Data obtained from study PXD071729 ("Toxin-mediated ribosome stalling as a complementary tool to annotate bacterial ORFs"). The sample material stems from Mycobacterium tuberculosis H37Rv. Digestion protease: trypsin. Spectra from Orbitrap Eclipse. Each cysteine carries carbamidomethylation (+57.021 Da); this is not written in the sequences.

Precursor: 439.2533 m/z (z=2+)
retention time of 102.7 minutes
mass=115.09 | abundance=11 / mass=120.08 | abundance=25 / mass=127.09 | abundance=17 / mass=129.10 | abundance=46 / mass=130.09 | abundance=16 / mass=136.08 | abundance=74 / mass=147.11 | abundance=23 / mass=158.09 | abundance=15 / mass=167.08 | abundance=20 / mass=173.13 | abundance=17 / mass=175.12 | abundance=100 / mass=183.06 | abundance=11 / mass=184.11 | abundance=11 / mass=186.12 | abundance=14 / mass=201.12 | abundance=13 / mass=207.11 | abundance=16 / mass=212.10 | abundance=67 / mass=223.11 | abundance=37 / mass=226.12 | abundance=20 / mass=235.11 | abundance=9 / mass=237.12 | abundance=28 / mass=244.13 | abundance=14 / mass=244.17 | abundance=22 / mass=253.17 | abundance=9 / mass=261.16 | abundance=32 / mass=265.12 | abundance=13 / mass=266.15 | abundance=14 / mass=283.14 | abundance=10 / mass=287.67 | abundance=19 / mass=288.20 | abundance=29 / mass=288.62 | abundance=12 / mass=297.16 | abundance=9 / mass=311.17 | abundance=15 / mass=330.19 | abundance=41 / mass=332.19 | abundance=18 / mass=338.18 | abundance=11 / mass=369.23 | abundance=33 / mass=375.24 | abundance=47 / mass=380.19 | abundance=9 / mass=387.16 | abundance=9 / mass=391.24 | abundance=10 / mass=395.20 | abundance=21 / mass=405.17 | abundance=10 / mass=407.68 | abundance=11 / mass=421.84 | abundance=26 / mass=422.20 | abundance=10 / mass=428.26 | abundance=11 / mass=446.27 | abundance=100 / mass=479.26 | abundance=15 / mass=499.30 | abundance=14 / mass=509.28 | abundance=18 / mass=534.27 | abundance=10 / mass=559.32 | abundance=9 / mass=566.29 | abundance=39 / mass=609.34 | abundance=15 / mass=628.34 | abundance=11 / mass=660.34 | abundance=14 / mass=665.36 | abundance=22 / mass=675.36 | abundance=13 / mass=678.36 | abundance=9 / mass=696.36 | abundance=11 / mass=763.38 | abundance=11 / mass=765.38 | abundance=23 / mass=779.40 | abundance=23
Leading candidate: [Gln->pyro-Glu]-QQLRPPR [0.70] / something unlisted [0.30]
Neutral mass: 876.492 Da
Identified fragments: 158.09 (y1-NH3); 175.12 (y1); 212.10 (a2); 369.23 (y3); 509.28 (b4)